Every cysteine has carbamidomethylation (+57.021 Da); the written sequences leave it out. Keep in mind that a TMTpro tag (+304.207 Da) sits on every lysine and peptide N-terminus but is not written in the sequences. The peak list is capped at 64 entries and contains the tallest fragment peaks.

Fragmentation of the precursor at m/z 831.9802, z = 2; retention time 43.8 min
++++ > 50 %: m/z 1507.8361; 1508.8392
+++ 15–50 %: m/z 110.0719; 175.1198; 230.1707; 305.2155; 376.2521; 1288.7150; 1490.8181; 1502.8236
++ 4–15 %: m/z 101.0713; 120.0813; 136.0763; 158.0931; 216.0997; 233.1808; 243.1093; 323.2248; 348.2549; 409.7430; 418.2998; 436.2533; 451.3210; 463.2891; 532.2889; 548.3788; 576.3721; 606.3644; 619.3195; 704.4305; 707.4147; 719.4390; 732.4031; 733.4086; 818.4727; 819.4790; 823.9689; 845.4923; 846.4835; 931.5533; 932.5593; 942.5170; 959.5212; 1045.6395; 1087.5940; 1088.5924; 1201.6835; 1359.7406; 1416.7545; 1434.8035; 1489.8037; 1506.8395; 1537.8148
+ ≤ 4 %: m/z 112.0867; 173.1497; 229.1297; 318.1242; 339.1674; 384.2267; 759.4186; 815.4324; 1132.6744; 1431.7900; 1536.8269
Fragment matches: 101.07 = immonium Q; 112.09 = immonium R-NH3; 158.09 = y1-NH3; 175.12 = y1; 229.13 = y2-NH3; 305.22 = cleaved tag; 348.25 = a1; 376.25 = b1; 463.29 = b2; 532.29 = y5; 548.38 = a3; 576.37 = b3; 619.32 = y6; 704.43 = b4; 732.40 = y7; 818.47 = b5; 845.49 = y8; 931.55 = b6; 932.56 = b6 M+1; 942.52 = y9-NH3; 959.52 = y9; 1087.59 = y10; 1088.59 = y10 M+1
Potential peptides:
* ASLQNLLSASQAR: 0.99
Formula: C64[13C]7H124N20[15N]2O23
Matched intensity: 31%
Backbone bonds with an ion: 9 of 12
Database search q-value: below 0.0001
From protein: Fumarylacetoacetase (Fah, P35505)
Protein positions: 83-95
Neutral mass: 1661.946 Da
Residues whose order the peaks leave open: A9-A12

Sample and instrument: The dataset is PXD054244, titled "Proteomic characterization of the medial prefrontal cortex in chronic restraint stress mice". Derived from Mus musculus. Experimental condition: material: medial prefrontal cortex. Protease used: trypsin. Acquired on Orbitrap Fusion Lumos.